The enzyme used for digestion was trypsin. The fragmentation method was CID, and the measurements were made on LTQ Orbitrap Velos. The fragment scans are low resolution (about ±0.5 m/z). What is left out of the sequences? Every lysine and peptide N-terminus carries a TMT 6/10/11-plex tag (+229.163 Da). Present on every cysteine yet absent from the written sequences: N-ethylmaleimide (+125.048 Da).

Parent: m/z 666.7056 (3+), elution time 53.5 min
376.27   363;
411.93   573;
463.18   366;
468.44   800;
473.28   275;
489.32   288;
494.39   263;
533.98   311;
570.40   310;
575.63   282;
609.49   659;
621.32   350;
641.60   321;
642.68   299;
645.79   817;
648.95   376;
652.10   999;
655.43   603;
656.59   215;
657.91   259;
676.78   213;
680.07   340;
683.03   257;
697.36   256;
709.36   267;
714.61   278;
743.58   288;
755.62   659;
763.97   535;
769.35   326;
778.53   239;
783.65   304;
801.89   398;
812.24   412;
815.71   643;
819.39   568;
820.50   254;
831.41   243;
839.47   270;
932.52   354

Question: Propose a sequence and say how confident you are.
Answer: QDVHLLMTNCIK
Confidence: firm

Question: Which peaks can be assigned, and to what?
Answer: 376.27 -> y1+ | 411.93 -> b5++ | 468.44 -> b6++ | 473.28 -> b2+ | 489.32 -> y2+ | 533.98 -> b7++ | 641.60 -> b9++ | 645.79 -> y8++ | 709.36 -> b4+ | 755.62 -> b10++ | 812.24 -> b11++ | 831.41 -> y4+ | 932.52 -> y5+

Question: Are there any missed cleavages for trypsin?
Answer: There are none.

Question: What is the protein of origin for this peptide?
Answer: AP-1 complex subunit gamma-1 (Ap1g1, P22892), residues 97 to 108.

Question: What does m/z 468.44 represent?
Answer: Ion: b6++. m/z: 468.44. Corresponds to the first 6 residues (QDVHLL), charge 2+.